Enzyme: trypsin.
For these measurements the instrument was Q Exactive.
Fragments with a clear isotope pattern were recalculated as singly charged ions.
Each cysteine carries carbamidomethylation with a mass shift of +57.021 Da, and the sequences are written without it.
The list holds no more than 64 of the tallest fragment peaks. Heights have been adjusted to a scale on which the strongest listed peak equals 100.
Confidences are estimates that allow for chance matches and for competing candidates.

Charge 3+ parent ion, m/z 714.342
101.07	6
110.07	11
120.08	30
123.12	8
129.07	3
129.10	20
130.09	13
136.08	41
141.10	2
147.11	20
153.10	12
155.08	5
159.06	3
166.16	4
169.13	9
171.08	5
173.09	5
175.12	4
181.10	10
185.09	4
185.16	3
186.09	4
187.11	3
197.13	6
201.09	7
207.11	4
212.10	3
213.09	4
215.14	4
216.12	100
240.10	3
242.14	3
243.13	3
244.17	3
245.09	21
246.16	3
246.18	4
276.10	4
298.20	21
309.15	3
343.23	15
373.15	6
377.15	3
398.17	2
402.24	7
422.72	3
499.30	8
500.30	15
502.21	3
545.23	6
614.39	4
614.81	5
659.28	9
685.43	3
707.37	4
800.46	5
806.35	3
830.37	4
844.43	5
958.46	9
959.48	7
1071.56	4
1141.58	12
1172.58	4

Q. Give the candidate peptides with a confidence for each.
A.
* PM[+15.9949]QTANFYTINHSNYPVK | secure, 99%

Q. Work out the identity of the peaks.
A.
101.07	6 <Imm-Q>
110.07	11 <Imm-H>
120.08	30 <Imm-F>
123.12	8 <none>
129.07	3 <none>
129.10	20 <y1-H2O>
130.09	13 <y1-NH3>
136.08	41 <Imm-Y>
141.10	2 <none>
147.11	20 <y1>
153.10	12 <none>
155.08	5 <none>
159.06	3 <none>
166.16	4 <none>
169.13	9 <none>
171.08	5 <none>
173.09	5 <none>
175.12	4 <none>
181.10	10 <b2-CH4SO>
185.09	4 <none>
185.16	3 <none>
186.09	4 <none>
187.11	3 <none>
197.13	6 <none>
201.09	7 <none>
207.11	4 <none>
212.10	3 <none>
213.09	4 <none>
215.14	4 <none>
216.12	100 <none>
240.10	3 <none>
242.14	3 <none>
243.13	3 <none>
244.17	3 <none>
245.09	21 <b2>
246.16	3 <none>
246.18	4 <y2>
276.10	4 <none>
298.20	21 <none>
309.15	3 <b3-CH4SO>
343.23	15 <y3>
373.15	6 <b3>
377.15	3 <internal M[+15.9949]QT>
398.17	2 <none>
402.24	7 <none>
422.72	3 <y7(2+)>
499.30	8 <none>
500.30	15 <none>
502.21	3 <internal HSNY>
545.23	6 <b5>
614.39	4 <none>
614.81	5 <none>
659.28	9 <b6>
685.43	3 <none>
707.37	4 <y6>
800.46	5 <none>
806.35	3 <b7>
830.37	4 <none>
844.43	5 <y7>
958.46	9 <y8>
959.48	7 <none>
1071.56	4 <y9>
1141.58	12 <none>
1172.58	4 <none>

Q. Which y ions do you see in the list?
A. y1, y2, y3, y6, y7, y8 and y9.

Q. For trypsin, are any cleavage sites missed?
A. No, none.

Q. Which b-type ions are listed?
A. b2, b3, b5, b6 and b7.